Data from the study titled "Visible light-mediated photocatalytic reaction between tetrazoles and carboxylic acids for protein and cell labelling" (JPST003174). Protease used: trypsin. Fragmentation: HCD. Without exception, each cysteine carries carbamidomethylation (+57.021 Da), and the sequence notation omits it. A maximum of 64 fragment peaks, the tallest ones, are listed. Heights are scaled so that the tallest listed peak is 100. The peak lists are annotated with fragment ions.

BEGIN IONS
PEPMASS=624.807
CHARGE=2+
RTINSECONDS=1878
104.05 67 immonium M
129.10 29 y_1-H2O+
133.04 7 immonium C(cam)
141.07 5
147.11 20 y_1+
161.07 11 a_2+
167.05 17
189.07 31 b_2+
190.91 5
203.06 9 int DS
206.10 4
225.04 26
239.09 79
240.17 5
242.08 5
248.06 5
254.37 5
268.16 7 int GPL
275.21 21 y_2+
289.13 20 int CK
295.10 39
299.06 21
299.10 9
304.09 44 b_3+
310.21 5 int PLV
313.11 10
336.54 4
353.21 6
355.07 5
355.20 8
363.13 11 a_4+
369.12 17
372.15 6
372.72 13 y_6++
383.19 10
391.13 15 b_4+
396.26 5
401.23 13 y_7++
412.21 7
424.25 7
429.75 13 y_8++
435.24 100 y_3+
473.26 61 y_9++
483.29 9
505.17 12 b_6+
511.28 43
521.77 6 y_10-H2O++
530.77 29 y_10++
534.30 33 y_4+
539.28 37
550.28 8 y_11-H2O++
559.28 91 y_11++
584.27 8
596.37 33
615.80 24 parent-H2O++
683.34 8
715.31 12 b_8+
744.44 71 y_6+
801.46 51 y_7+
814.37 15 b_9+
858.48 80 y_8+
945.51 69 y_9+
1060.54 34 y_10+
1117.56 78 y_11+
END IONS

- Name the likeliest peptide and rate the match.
  MGDSGGPLVCKK
Chance of being right: 99%

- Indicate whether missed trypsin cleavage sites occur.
  Yes, 1; the enzyme did not cut after K11.